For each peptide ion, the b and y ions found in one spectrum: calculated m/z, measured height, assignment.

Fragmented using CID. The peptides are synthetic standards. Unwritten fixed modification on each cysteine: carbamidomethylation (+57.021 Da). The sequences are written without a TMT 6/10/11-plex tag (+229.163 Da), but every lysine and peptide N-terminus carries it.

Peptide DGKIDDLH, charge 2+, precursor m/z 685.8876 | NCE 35
269.161 5 y2
345.197 12 b1
384.188 3 y3
402.219 2 b2
494.297 30 b5++
499.215 3 y4
513.793 3 y7++
551.811 100 b6++
608.353 25 b7++
759.477 6 b3
872.561 4 b4
969.557 2 y6
987.588 6 b5
1026.578 12 y7
1102.615 14 b6
1215.698 9 b7

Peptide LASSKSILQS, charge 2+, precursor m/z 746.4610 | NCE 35
343.254 7 b1
414.291 5 b2
473.310 5 b5++
501.323 3 b3
516.826 16 b6++
573.368 41 b7++
575.337 1 y9++
588.355 2 b4
629.910 57 b8++
693.940 100 b9++
904.567 2 y6
945.613 3 b5
991.599 4 y7
1032.645 2 b6
1078.631 6 y8
1145.729 3 b7
1149.668 11 y9
1258.813 3 b8

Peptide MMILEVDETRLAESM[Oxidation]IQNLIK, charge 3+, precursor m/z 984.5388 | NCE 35
376.276 45 y1
489.360 18 y2
492.251 18 b2
602.444 18 y3
605.335 27 b3
716.487 18 y4
718.419 18 b4
724.378 18 b10++
844.545 18 y5
847.462 36 b5
881.508 91 y13++
924.476 18 b14++
946.030 45 y14++
946.530 45 b6
957.629 100 y6
1053.077 18 y16++
1061.557 55 b7
1117.599 9 y17++
1118.565 18 b17++
1174.141 36 y18++
1175.586 18 b18++
1190.600 27 b8
1191.697 27 y8
1232.128 45 b19++
1288.670 18 b20++
1296.203 18 y20++

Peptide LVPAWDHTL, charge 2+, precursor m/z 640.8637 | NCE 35
233.150 2 y2
336.161 1 y5++
343.254 9 b1
370.208 10 y3
371.680 2 y6++
442.323 29 b2
469.740 2 y8++
485.235 4 y4
524.792 44 b7++
539.375 5 b3
575.316 100 b8++
610.413 15 b4
671.315 2 y5
796.492 16 b5
839.405 13 y7
911.519 65 b6
938.473 2 y8
1048.578 5 b7

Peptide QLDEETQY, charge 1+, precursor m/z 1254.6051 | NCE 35
358.229 5 b1
471.313 12 b2
586.340 82 b3
715.382 37 b4
844.425 80 b5
945.473 48 b6
1073.531 100 b7

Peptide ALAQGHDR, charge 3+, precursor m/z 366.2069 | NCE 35
175.119 20 y1
214.106 22 y3++
290.146 18 y2
301.207 7 b1
306.646 16 y5++
342.165 6 y6++
398.707 3 y7++
404.237 10 b6++
414.291 52 b2
427.205 27 y3
461.751 27 b7++
484.226 98 y4
485.328 100 b3
612.285 9 y5
613.387 13 b4
670.409 8 b5
683.322 1 y6

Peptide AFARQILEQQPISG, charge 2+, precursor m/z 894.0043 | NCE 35
301.207 7 b1
373.208 10 y4
448.276 3 b2
501.267 6 y5
515.324 3 b7++
519.313 3 b3
579.845 14 b8++
629.325 3 y6
643.875 12 b9++
670.370 1 y12++
675.414 4 b4
707.904 100 b10++
756.430 31 b11++
758.368 3 y7
803.473 4 b5
812.972 73 b12++
856.488 54 b13++
871.452 8 y8
916.557 8 b6
1029.641 14 b7
1158.683 19 b8
1268.696 2 y11
1286.742 13 b9
1339.733 3 y12
1414.800 40 b10
1486.801 4 y13

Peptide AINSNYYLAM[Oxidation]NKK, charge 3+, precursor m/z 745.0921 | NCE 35
301.207 54 b1
367.270 17 y2++
376.276 67 y1
414.291 42 b2
424.292 42 y3++
497.810 25 y4++
528.334 50 b3
533.328 42 y5++
589.870 42 y6++
615.366 25 b4
671.402 54 y7++
729.409 100 b5
733.534 46 y2
752.934 8 y8++
809.955 12 y9++
847.577 50 y3
853.471 21 y10++
892.473 71 b6
910.492 83 y11++
929.500 71 b12++
967.034 92 y12++
994.612 25 y4
1055.536 58 b7
1065.649 25 y5
1168.620 29 b8
1178.733 8 y6
1239.657 21 b9
1341.797 8 y7
1386.693 4 b10

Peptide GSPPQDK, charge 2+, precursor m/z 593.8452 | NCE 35
287.192 12 b1
358.711 9 y4++
374.224 43 b2
376.276 100 y1
407.237 30 y5++
471.276 5 b3
491.303 10 y2
568.329 2 b4
619.361 5 y3
696.388 7 b5
716.414 19 y4
811.415 86 b6
813.467 73 y5
900.499 10 y6

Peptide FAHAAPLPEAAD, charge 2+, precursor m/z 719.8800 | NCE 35
276.119 1 y3
377.239 2 b1
405.162 1 y4
412.734 3 b6++
448.276 5 b2
469.276 14 b7++
496.246 13 y10++
502.214 63 y5
517.803 6 b8++
582.324 31 b9++
585.335 47 b3
615.298 3 y6
617.843 66 b10++
653.361 85 b11++
656.372 33 b4
712.351 9 y7
727.409 49 b5
783.388 8 y8
824.462 4 b6
854.425 6 y9
937.546 100 b7
991.484 2 y10
1163.641 1 b9

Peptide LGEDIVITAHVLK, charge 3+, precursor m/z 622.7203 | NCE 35
245.184 3 y2++
343.254 17 b1
363.247 17 y4++
376.276 68 y1
398.766 7 y5++
400.276 6 b2
449.290 6 y6++
489.360 100 y2
505.832 8 y7++
529.318 8 b3
555.366 9 y8++
588.428 54 y3
611.908 26 y9++
639.866 53 b10++
644.345 16 b4
669.421 7 y10++
689.401 66 b11++
725.487 39 y4
733.943 8 y11++
745.943 32 b12++
757.429 31 b5
762.453 24 y12++
796.524 11 y5
856.498 63 b6
897.572 7 y6
969.582 14 b7
1010.656 1 y7
1070.630 10 b8
1109.724 2 y8
1141.667 15 b9